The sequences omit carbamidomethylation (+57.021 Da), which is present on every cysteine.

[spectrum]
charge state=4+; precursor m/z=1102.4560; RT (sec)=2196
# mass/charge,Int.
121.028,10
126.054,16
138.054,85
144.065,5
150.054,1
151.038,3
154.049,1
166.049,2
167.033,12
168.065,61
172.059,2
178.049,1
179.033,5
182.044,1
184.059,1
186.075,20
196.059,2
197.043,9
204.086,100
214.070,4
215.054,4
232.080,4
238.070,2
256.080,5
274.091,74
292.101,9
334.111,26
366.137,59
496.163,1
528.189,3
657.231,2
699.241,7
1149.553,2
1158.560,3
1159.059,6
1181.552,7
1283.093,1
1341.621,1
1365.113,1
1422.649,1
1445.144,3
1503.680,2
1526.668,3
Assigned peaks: none
Peptide matches: none found
Observed mass: 4405.795 Da

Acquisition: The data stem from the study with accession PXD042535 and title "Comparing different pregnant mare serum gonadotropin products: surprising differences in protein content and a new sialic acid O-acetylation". Origin (species): Equus caballus. The peptides result from digestion with trypsin. Which instrument? Q Exactive.